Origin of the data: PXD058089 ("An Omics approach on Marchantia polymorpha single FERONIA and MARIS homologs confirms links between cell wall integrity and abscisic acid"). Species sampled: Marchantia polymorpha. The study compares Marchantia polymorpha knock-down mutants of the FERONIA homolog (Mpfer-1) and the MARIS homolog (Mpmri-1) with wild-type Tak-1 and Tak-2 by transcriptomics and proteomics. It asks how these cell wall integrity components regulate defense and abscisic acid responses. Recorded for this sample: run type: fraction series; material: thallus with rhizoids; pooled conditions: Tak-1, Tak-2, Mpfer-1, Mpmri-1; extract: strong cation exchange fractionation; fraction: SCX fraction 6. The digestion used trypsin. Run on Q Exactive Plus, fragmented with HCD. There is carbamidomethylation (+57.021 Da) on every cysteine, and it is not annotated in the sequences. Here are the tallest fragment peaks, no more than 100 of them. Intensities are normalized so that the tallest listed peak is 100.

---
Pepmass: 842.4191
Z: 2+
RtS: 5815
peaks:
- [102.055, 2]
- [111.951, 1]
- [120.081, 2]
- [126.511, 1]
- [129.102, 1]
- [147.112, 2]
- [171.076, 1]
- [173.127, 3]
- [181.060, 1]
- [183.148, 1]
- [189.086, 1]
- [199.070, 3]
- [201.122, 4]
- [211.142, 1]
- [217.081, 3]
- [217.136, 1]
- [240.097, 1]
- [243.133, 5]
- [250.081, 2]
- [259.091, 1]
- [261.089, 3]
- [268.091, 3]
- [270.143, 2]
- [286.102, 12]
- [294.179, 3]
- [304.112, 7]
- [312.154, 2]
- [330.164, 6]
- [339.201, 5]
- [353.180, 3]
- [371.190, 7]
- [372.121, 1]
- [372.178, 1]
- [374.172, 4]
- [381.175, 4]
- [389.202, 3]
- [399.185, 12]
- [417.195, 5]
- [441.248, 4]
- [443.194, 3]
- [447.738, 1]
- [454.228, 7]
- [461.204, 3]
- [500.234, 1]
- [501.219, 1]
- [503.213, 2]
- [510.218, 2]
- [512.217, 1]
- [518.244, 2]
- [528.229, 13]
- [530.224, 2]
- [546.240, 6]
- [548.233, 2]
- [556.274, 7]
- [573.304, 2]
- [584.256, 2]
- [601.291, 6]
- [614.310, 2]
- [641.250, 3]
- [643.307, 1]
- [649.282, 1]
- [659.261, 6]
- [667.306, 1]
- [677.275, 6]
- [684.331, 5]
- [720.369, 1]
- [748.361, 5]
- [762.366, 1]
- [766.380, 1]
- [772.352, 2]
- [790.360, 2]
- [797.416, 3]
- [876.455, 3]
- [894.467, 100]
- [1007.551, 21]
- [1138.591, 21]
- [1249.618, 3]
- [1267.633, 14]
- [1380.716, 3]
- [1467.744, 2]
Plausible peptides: {"ESSLEMIPLQDFFK": "99%"}
Elemental formula: C77H118N16O24S; Precursor mass error: +0.6 ppm; Precursor neutral mass: 1682.824 Da
Fragment matches: 102.055 -> a1, 120.081 -> imm. F, 129.102 -> y1-H2O, 147.112 -> y1, 173.127 -> internal-SL-CO, 183.148 -> internal-IP-CO, 189.086 -> a2, 199.070 -> b2-H2O, 201.122 -> internal-SL, 211.142 -> internal-IP, 217.081 -> b2, 243.133 -> internal-LE, 261.089 -> internal-EM, 286.102 -> b3-H2O, 294.179 -> y2, 304.112 -> b3, 312.154 -> internal-SLE-H2O, 330.164 -> internal-SLE, 339.201 -> internal-PLQ, 374.172 -> internal-LEM, 389.202 -> a4, 399.185 -> b4-H2O, 417.195 -> b4, 441.248 -> y3, 447.738 -> y7++, 454.228 -> internal-PLQD, 461.204 -> internal-SLEM, 518.244 -> a5, 528.229 -> b5-H2O, 546.240 -> b5, 556.274 -> y4, 601.291 -> internal-PLQDF, 649.282 -> a6, 659.261 -> b6-H2O, 667.306 -> y5-NH3, 677.275 -> b6, 684.331 -> y5, 748.361 -> internal-PLQDFF, 762.366 -> a7, 772.352 -> b7-H2O, 790.360 -> b7, 797.416 -> y6, 876.455 -> y7-H2O, 894.467 -> y7, 1007.551 -> y8, 1138.591 -> y9, 1249.618 -> y10-H2O, 1267.633 -> y10, 1380.716 -> y11, 1467.744 -> y12